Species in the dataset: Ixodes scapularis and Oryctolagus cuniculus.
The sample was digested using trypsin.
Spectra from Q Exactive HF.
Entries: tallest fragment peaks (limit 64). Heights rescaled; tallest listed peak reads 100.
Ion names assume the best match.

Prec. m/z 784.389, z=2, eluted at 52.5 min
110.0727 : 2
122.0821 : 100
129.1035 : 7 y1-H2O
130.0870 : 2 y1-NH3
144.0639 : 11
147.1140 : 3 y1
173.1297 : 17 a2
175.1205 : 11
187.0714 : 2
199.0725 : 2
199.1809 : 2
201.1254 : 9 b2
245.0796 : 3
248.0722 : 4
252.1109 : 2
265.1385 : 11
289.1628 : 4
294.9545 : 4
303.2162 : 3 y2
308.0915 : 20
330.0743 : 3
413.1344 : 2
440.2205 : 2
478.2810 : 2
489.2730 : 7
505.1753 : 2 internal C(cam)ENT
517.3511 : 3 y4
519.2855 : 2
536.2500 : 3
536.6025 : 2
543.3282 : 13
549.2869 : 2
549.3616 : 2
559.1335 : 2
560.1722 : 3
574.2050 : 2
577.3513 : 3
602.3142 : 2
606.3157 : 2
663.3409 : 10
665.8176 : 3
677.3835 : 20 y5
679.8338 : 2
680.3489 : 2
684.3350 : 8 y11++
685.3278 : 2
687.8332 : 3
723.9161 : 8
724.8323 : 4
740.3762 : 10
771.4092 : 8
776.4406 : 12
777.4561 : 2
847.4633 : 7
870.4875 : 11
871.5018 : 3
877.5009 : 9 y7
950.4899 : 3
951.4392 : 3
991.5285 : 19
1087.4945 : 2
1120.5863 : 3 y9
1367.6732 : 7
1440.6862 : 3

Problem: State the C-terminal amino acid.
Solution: It is lysine (K).

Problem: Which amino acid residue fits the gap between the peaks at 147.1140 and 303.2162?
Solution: The distance between the peaks is 156.1022, which fits the residue mass of arginine (R), 156.1011.

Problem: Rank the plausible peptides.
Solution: SLSC(cam)ENTVC(cam)TLRK (prob. 99%)